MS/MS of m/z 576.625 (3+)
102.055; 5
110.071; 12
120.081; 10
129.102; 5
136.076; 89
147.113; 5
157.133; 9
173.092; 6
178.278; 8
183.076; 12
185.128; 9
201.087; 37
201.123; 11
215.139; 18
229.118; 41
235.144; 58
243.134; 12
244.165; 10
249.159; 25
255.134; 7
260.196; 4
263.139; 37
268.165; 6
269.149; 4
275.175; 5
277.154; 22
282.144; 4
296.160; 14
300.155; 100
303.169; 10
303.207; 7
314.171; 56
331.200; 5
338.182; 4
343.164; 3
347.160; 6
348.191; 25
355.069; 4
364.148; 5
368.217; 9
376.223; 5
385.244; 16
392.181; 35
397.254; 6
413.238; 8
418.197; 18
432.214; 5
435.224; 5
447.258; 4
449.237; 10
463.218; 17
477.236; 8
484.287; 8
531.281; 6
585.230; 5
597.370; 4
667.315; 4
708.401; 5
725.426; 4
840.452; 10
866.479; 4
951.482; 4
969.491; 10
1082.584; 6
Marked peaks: 102.06: immonium E; 110.07: immonium H; 129.10: y1-H2O; 147.11: y1; 215.14: a2; 243.13: b2; 260.20: y2; 397.25: y3; 484.29: y4; 597.37: y5; 708.40: y6-NH3; 725.43: y6; 840.45: y7; 951.48: y8-H2O; 969.49: y8; 1082.58: y9
Putative peptide: IEMNGTLEDQLSHLK
P(correct): 90%
Not ruled out: none in contention
Molecular formula: C73H122N20O26S
Precursor neutral mass: 1726.853 Da

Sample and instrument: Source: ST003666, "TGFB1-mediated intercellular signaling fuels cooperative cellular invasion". The sample derives from Homo sapiens. Conditions of this sample: material: conditioned medium; strain: follower subpopulation. Cleavage enzyme: trypsin. Fragmentation: HCD; instrument: Thermo Orbitrap Fusion Lumos Tribrid.